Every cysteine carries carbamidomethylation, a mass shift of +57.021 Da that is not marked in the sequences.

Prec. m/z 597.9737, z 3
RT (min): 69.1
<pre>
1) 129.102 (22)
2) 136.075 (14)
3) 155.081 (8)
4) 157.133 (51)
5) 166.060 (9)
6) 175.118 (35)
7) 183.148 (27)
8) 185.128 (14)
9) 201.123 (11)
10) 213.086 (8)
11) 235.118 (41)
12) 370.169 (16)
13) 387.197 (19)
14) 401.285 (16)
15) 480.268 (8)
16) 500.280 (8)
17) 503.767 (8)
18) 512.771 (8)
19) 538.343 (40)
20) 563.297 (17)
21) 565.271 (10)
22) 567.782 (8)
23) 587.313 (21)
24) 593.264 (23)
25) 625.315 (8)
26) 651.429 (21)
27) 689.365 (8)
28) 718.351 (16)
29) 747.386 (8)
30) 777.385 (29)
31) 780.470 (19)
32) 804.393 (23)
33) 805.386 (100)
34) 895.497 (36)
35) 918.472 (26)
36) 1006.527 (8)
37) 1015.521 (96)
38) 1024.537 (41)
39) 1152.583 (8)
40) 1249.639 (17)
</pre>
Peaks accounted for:
- y_1, 175.118
- y_3, 387.197
- y_4, 500.280
- y_5, 587.313
- y_6, 718.351
- y_7, 805.386
- y_8, 918.472
- y_9, 1015.521
- y_10, 1152.583
- y_11, 1249.639
- y_11++, 625.315
- y_12++, 689.365
- y_14++, 804.393
- b_2, 185.128
- b_7, 777.385
- y_3-NH3, 370.169
- y_10-H2O++, 567.782
- a_2, 157.133
- IS internal, 201.123
- PD internal, 213.086
- PH internal, 235.118
Candidates: {"ALDDKPHPISMSLPDR": "99%"}
Modifications: none
Elemental formula: C77H126N22O25S
Mass error: +0.4 ppm
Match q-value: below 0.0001
Source protein: DUOX (MEDL_49122, A0A8S3TSJ0)
Position in protein: 196-211
Organism: Mytilus edulis
Measured neutral mass: 1790.899 Da
Order not fixed by the main ion series: A1-L2, P14-D15

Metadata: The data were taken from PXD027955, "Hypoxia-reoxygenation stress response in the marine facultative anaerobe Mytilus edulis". In terms of species, the sample is from Mytilus edulis. enzyme=trypsin. Instrument of acquisition: Q Exactive.